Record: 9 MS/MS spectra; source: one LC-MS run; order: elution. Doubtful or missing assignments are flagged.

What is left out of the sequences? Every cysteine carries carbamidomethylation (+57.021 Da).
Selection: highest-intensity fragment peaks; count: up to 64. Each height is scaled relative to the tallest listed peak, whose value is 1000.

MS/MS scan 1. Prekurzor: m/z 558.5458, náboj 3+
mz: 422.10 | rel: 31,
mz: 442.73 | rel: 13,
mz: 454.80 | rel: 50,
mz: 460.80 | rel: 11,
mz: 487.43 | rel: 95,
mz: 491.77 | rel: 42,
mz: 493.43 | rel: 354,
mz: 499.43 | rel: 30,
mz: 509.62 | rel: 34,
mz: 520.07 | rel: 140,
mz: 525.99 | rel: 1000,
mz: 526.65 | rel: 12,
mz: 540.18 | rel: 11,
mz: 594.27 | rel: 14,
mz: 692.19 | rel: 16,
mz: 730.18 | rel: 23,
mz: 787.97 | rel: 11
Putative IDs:
- VDGPRS(ph)PS(ph)YGRS(ph)R (0.50)
- VDGPRS(ph)PSY(ph)GRS(ph)R (0.10)
- VDGPRS(ph)PS(ph)Y(ph)GRSR (0.10)
Ions assigned, taking the likeliest candidate: 454.80 (y11-H3PO4^3); 487.43 (y11^3); 491.77 (y7^2); 525.99 (precursor-H3PO4^3); 594.27 (b6-H3PO4); 730.18 (y11^2)

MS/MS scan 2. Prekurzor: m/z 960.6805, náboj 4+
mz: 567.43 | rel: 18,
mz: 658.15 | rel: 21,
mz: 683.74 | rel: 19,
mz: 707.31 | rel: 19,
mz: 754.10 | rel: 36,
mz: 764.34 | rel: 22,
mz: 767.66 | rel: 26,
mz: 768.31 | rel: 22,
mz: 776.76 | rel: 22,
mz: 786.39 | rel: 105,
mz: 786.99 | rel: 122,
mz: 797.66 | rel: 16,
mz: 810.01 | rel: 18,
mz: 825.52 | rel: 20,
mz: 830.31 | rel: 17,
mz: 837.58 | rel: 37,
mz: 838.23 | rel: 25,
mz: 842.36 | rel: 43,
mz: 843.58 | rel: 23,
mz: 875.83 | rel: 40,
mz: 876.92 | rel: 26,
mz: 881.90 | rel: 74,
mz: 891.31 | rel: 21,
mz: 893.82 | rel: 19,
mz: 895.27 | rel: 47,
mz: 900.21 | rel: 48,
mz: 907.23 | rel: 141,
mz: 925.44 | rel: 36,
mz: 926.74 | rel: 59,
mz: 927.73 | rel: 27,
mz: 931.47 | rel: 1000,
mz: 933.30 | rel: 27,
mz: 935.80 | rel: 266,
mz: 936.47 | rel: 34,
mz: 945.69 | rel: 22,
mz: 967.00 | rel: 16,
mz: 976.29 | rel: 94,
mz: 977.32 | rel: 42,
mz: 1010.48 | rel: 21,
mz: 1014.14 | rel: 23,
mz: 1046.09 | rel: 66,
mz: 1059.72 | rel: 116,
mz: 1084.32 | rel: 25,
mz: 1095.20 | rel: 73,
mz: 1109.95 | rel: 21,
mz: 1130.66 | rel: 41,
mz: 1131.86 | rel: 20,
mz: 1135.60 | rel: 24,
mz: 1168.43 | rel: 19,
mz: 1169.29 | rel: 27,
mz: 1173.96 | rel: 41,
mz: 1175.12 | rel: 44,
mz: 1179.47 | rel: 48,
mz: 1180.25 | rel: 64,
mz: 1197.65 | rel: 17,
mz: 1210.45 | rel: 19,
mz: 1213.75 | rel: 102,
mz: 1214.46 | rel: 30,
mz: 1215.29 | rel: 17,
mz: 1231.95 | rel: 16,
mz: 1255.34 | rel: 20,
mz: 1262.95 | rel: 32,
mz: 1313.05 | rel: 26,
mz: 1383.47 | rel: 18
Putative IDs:
- AKPAAQSEEETATS(ph)PAAS(ph)PTPQSAERSPSQEPSAPGK selected as M+2 (0.60)
- AKPAAQS(ph)EEETATSPAAS(ph)PTPQSAERSPSQEPSAPGK selected as M+2 (0.10)
- AKPAAQSEEETATS(ph)PAASPT(ph)PQSAERSPSQEPSAPGK selected as M+2 (0.05)
- AKPAAQSEEETAT(ph)SPAAS(ph)PTPQSAERSPSQEPSAPGK selected as M+2 (0.05)
Ions assigned, taking the likeliest candidate: 786.39 (y23^3); 976.29 (y19^2 or y28^3); 1010.48 (y20-H3PO4^2); 1059.72 (y20^2); 1313.05 (y25^2)

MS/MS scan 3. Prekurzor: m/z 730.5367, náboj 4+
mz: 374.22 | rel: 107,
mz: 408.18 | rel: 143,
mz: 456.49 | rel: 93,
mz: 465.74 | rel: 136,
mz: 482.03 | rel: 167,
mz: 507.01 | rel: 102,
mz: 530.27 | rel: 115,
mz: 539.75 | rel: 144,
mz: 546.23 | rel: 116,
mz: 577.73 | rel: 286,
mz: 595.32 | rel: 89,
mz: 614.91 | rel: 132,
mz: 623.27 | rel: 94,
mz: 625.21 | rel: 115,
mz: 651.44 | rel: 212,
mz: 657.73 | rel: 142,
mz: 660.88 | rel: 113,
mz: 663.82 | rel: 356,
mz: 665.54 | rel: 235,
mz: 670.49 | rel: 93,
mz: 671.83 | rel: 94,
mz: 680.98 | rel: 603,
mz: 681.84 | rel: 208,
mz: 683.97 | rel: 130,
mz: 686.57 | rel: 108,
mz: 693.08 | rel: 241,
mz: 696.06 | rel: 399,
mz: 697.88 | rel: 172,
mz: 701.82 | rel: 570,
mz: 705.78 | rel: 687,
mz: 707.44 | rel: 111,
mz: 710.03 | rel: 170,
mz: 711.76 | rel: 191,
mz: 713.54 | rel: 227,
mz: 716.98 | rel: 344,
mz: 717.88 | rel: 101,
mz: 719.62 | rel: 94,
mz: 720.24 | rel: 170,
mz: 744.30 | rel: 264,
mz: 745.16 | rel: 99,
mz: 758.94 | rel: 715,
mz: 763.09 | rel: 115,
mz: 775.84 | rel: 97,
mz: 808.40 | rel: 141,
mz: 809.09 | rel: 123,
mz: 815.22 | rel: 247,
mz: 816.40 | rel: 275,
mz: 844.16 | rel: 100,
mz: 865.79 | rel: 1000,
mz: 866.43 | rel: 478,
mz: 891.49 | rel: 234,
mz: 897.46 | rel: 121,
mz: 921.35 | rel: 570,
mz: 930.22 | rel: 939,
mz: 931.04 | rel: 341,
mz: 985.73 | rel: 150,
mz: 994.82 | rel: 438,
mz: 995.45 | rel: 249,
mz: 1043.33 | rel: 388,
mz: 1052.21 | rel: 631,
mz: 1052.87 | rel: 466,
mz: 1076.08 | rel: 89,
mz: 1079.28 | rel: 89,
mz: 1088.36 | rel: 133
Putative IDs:
- VEEEQEADEEDVS(ph)EEEAEDREGASK selected as M+1 (0.80)
- VEEEQEADEEDVSEEEAEDREGAS(ph)K selected as M+1 (0.05)
Species: Mus musculus
Ions assigned, taking the likeliest candidate: 663.82 (y17^3); 701.82 (b12^2); 705.78 (precursor-H3PO4^4); 744.30 (b6); 745.16 (b6 13C); 758.94 (y13^2); 808.40 (y14^2); 815.22 (b7); 865.79 (y15^2); 891.49 (y8); 930.22 (b8 or y16^2); 994.82 (y17^2); 1052.21 (y18^2)

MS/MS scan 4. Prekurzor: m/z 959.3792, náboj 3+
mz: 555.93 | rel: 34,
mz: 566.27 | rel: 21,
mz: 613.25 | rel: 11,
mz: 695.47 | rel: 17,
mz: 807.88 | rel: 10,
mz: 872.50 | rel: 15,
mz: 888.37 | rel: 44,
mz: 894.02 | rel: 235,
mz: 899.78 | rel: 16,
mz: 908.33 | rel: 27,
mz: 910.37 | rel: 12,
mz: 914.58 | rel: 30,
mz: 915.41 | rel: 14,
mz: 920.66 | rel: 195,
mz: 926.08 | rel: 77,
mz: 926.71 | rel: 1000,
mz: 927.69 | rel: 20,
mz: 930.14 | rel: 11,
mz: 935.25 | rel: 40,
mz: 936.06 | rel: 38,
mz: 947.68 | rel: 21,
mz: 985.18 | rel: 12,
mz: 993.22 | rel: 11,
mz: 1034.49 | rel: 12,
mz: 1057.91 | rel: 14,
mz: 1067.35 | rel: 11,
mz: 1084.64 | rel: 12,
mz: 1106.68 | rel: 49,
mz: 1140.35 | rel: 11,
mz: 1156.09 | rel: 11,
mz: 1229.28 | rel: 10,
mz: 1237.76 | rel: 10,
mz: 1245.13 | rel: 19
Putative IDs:
- RVIENT(ph)DGS(ph)EEEMDARDSDFNGTK selected as M+1 (0.90)
PTMs: phosphorylation on T6 and phosphorylation on S9 | Species: Mus musculus
Ions assigned: 555.93 (y10^2); 566.27 (y5); 908.33 (b7); 926.71 (precursor-H3PO4^3); 935.25 (y17-H3PO4^2); 1106.68 (b19-H3PO4^2)

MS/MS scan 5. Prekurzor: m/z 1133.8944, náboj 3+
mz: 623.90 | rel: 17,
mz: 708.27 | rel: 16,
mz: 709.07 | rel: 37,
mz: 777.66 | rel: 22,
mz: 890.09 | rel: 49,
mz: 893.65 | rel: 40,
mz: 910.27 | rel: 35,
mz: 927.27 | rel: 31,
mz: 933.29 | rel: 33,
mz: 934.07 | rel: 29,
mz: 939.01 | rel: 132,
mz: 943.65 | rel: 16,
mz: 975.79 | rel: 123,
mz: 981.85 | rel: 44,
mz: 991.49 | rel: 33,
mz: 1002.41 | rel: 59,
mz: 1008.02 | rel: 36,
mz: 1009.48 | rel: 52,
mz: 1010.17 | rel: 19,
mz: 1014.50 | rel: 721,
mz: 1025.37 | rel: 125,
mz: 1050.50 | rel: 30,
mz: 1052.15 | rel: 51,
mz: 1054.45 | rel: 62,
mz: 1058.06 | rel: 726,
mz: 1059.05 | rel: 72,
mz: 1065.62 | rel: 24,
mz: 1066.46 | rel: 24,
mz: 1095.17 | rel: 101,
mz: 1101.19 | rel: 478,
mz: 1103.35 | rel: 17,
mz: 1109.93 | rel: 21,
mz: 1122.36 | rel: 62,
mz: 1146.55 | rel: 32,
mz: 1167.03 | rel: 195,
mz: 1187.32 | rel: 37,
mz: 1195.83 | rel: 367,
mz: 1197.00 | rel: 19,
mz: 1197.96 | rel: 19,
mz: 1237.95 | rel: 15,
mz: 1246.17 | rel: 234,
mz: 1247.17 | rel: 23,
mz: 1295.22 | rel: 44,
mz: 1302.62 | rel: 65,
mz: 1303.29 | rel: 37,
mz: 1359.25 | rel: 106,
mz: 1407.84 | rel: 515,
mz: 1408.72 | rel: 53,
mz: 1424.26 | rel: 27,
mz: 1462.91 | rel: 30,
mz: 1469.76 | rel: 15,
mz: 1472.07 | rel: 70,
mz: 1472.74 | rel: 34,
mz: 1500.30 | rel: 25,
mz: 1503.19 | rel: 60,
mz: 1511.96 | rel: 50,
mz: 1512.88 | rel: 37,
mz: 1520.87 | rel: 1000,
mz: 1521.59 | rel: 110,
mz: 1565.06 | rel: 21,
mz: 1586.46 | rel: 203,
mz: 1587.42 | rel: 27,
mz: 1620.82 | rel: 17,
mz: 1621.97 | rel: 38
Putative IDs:
- VQMPEPLLTGPEIQSPTSTEQSVT(ph)PDRKPR selected as M+1 (0.35)
- VQMPEPLLTGPEIQSPTSTEQS(ph)VTPDRKPR selected as M+1 (0.20)
- VQMPEPLLTGPEIQSPTS(ph)TEQSVTPDRKPR selected as M+1 (0.20)
- VQMPEPLLTGPEIQSPTST(ph)EQSVTPDRKPR selected as M+1 (0.05)
Ions assigned, taking the likeliest candidate: 890.09 (y15^2); 939.01 (y25^3); 991.49 (b9-H2O); 1009.48 (b9); 1014.50 (y27^3); 1025.37 (y28-H3PO4^3); 1058.06 (y28^3); 1066.46 (b10); 1101.19 (precursor-H3PO4^3); 1167.03 (y20^2 or b22-H2O^2); 1195.83 (y21^2); 1246.17 (y22^2); 1302.62 (y23^2); 1359.25 (y24^2); 1407.84 (y25^2); 1500.30 (b27^2); 1520.87 (y27^2); 1586.46 (y28^2); 1620.82 (b15)

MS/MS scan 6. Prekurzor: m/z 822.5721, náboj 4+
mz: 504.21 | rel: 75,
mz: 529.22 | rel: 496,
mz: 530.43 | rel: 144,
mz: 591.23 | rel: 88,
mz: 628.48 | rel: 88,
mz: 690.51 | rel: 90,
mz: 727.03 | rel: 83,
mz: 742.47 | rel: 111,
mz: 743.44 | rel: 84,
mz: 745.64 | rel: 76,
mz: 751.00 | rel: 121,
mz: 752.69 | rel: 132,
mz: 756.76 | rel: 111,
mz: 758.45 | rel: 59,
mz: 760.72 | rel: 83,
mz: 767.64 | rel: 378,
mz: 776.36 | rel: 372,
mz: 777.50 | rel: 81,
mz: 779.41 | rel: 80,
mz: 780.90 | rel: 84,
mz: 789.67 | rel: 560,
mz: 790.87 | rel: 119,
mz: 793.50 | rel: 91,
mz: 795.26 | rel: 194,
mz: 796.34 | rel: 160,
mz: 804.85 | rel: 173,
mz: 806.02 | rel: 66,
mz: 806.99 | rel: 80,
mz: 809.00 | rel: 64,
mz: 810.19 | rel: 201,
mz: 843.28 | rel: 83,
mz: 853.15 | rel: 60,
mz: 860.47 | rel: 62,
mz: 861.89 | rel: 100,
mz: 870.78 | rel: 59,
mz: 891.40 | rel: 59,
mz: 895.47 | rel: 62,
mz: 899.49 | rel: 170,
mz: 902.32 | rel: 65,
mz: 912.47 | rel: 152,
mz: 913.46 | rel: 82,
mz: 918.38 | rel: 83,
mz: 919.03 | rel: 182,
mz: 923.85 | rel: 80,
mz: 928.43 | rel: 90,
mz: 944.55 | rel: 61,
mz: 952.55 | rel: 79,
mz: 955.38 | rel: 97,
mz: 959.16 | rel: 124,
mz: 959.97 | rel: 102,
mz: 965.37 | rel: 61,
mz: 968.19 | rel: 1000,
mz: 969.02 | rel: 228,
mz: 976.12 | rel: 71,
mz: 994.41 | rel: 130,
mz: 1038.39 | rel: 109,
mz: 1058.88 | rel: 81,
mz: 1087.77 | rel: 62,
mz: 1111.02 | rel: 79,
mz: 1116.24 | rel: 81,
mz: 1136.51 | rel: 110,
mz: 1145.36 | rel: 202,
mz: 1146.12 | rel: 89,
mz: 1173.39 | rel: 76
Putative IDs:
- S(ph)HDGDDCSCLFDLKDPSSCSFGQSESLR selected as M+1 (0.45)
- SHDGDDCS(ph)CLFDLKDPSSCSFGQSESLR selected as M+1 (0.15)
Ions assigned, taking the likeliest candidate: 504.21 (y4); 591.23 (y5); 758.45 (y7-H2O); 776.36 (y7); 777.50 (y7 13C); 843.28 (y15^2); 1058.88 (b18^2); 1173.39 (b20-H2O^2)

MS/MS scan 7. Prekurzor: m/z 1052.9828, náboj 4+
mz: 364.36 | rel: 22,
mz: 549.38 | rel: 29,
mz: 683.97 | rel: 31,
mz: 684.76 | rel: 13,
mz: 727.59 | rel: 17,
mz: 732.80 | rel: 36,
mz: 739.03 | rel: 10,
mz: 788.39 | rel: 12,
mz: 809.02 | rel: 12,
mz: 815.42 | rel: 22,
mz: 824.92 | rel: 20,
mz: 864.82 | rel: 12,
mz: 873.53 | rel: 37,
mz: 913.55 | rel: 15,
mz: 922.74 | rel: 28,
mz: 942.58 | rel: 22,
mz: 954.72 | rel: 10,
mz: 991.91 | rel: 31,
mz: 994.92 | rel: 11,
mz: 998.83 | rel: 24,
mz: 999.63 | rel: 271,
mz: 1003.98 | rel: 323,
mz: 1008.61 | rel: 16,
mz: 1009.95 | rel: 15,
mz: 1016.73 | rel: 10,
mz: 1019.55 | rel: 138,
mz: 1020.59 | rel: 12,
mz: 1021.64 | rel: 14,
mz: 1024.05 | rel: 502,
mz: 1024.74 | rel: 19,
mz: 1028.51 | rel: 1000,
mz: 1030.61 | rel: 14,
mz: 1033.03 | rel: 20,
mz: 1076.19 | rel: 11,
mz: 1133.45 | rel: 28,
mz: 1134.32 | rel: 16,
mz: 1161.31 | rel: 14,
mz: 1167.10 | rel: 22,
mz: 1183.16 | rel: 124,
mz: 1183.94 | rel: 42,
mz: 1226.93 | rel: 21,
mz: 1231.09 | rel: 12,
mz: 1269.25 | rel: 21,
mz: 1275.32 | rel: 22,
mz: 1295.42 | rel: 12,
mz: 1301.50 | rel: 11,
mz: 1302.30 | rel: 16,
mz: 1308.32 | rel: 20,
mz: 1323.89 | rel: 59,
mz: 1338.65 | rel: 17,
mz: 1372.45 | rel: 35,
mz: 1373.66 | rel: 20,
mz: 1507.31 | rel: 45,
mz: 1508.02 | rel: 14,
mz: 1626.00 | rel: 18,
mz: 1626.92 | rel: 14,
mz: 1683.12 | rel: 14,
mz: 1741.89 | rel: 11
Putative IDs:
- SGFARPGDLEFEDFSQVINRVPS(ph)DS(ph)SLGTPDGRPELR selected as M+1 (0.35)
- SGFARPGDLEFEDFSQVINRVPS(ph)DSS(ph)LGTPDGRPELR selected as M+1 (0.25)
- SGFARPGDLEFEDFSQVINRVPS(ph)DSSLGT(ph)PDGRPELR selected as M+1 (0.10)
- SGFARPGDLEFEDFS(ph)QVINRVPSDS(ph)SLGTPDGRPELR selected as M+1 (0.05)
Ions assigned, taking the likeliest candidate: 364.36 (y6^2); 549.38 (y10^2); 683.97 (y13-H3PO4^2); 998.83 (b18^2); 1024.05 (b28-H3PO4^3); 1028.51 (precursor-H3PO4^4); 1133.45 (b20^2); 1183.16 (b21^2); 1275.32 (b35-H3PO4^3); 1323.89 (b24-H3PO4^2); 1372.45 (b24^2)

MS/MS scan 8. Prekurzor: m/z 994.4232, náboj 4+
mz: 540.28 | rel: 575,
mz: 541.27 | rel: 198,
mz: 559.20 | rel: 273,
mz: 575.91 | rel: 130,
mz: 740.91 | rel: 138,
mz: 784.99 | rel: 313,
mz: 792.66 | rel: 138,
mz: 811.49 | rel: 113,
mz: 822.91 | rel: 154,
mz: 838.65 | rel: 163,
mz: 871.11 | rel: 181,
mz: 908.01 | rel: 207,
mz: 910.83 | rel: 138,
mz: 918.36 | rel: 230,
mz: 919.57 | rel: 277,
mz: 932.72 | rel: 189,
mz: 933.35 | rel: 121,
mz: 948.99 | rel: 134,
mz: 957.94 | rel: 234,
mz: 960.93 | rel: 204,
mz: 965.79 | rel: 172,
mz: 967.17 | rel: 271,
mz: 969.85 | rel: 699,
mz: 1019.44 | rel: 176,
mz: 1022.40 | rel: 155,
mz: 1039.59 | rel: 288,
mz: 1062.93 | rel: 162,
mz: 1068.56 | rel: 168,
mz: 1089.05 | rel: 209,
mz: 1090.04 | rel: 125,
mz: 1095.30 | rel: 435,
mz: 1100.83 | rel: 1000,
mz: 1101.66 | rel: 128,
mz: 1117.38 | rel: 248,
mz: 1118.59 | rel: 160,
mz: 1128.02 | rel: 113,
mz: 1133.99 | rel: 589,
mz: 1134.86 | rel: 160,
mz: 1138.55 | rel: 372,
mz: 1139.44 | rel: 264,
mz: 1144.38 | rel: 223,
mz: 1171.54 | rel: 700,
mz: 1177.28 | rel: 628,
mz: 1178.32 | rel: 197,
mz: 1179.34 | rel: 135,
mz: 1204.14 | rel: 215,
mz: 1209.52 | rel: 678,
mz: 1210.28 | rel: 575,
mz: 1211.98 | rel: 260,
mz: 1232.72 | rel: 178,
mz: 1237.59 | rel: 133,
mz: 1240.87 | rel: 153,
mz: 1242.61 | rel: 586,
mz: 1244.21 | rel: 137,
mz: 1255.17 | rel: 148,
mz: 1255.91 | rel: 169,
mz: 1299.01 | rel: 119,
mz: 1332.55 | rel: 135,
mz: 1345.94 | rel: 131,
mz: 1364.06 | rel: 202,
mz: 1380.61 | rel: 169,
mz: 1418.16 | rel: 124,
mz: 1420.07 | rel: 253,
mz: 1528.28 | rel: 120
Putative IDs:
- FTVDLDSDEDFS(ph)GLDEKDEDEDFLPLDAT(ph)PPKAK selected as M+1 (0.50)
- FTVDLDS(ph)DEDFSGLDEKDEDEDFLPLDAT(ph)PPKAK selected as M+1 (0.30)
- FT(ph)VDLDSDEDFSGLDEKDEDEDFLPLDAT(ph)PPKAK selected as M+1 (0.10)
Species: Mus musculus
Ions assigned, taking the likeliest candidate: 540.28 (y5); 541.27 (y5 13C); 784.99 (y20^3); 811.49 (y14^2 or b14^2); 822.91 (y21^3); 969.85 (precursor-H3PO4^4); 1022.40 (b9); 1095.30 (y28^3); 1117.38 (y10); 1171.54 (y30^3); 1177.28 (y20^2 or b20^2); 1209.52 (y31^3); 1242.61 (y32^3); 1299.01 (b22^2); 1345.94 (y23^2); 1420.07 (b24-H2O^2)

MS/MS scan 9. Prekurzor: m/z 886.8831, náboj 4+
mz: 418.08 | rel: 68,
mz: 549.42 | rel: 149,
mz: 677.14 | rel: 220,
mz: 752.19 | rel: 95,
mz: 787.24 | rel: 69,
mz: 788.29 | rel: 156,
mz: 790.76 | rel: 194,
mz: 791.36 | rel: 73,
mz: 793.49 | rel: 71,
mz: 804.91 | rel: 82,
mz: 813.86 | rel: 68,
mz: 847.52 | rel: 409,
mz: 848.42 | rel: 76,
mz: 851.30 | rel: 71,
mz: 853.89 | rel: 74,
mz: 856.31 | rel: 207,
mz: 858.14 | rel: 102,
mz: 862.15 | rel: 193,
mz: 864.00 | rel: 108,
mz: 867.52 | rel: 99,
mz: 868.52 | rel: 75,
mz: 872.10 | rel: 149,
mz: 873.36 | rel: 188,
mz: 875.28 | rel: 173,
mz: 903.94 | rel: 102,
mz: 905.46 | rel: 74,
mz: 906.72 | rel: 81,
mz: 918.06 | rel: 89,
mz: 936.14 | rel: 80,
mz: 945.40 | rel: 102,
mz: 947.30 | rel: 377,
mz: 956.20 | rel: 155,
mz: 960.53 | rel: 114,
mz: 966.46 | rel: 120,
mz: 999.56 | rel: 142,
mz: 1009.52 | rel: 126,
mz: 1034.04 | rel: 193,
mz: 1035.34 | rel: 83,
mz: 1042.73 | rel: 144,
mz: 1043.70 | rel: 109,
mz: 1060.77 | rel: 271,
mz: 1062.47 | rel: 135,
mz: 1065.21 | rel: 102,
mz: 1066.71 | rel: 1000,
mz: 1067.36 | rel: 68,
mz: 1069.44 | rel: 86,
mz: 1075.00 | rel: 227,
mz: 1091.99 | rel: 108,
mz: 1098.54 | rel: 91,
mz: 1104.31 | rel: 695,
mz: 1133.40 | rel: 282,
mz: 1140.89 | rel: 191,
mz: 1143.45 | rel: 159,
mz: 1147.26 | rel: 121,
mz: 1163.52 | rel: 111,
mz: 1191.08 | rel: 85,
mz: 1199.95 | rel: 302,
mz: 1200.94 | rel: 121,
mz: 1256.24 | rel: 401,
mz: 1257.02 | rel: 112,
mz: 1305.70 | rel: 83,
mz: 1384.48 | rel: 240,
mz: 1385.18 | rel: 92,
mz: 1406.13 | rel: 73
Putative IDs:
- KGSS(ph)TDISEDWEKDFDLDMTEEEVQMALSK selected as M+1 (0.35)
- KGS(ph)STDISEDWEKDFDLDMTEEEVQMALSK selected as M+1 (0.35)
- KGSSTDIS(ph)EDWEKDFDLDMTEEEVQMALSK selected as M+1 (0.15)
- KGSST(ph)DISEDWEKDFDLDMTEEEVQMALSK selected as M+1 (0.15)
Species: Mus musculus
Ions assigned, taking the likeliest candidate: 418.08 (y4); 549.42 (y5); 677.14 (y6); 752.19 (b7-NH3); 853.89 (y21^3); 856.31 (b8); 862.15 (precursor-H3PO4^4); 905.46 (y8); 1065.21 (y18^2); 1066.71 (b27^3); 1075.00 (b18^2); 1104.31 (b28^3); 1140.89 (b19^2); 1163.52 (y10); 1191.08 (b20^2); 1384.48 (b23^2)

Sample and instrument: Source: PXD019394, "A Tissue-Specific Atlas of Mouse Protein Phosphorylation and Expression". Source organism: Mus musculus. Experimental condition: run type: fraction series; material: testis; extract: phosphopeptides, SCX-IMAC enrichment; fraction: 10. enzyme=trypsin. Fragmentation: CID; instrument: LTQ Orbitrap. Fragment tolerance: 0.5 m/z.